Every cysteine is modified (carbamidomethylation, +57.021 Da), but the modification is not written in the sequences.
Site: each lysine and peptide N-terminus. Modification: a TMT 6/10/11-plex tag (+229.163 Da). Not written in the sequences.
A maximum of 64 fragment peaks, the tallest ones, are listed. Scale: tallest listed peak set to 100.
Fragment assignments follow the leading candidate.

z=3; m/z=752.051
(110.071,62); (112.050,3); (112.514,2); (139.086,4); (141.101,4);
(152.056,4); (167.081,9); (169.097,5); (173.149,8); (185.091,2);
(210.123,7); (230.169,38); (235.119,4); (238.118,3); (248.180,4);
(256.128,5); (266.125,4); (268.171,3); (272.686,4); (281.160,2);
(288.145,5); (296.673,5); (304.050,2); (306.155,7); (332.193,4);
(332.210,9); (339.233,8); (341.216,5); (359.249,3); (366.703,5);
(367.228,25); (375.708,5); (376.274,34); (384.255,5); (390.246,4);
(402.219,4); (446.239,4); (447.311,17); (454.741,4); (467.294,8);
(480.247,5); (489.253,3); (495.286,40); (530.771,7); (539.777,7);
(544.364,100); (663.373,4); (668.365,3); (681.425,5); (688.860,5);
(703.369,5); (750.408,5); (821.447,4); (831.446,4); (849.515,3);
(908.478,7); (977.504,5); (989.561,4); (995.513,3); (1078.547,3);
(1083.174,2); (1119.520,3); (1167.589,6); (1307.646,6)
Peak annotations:
544.364,y3
110.071,Imm-H
495.286,b2
230.169,tag ion
376.274,y1
367.228,b1
447.311,y2
339.233,a1
467.294,a2
306.155,int PAH
908.478,b7
539.777,b9-H2O(2+)
1167.589,b10
1307.646,b12-H3PO4
366.703,b5-H2O(2+)
375.708,b5(2+)
169.097,int PA
681.425,y4
341.216,y4(2+)
296.673,b3(2+)
750.408,b5
977.504,b8-H2O
256.128,int PAS
831.446,y16-H3PO4(2+)
402.219,b6-H2O(2+)
663.373,b4
821.447,b6
141.101,int PA-CO
332.193,b4(2+)
989.561,y8-H3PO4
272.686,y3(2+)
454.741,b7(2+)
235.119,int HP
238.118,int PAS-H2O
995.513,b8
668.365,y12-H3PO4(2+)
849.515,y6
359.249,y1-NH3
1078.547,b9-H2O
489.253,b8-H2O(2+)
Leading candidate: HQPASASSTAAS(ph)PAHPAK
Confidence: likely
Next best: HQPASASS(ph)TAASPAHPAK (long shot); HQPASASST(ph)AASPAHPAK (long shot)
Positional isomers that this scan does not fully resolve.
Protein match: E1A-binding protein p400 (EP400, Q96L91); Position in protein: 1536-1553; Taxon: Homo sapiens; Precursor neutral mass: 2253.131 Da

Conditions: Sample origin: Homo sapiens. Peptides were produced with trypsin as the protease. Instrument: Q Exactive.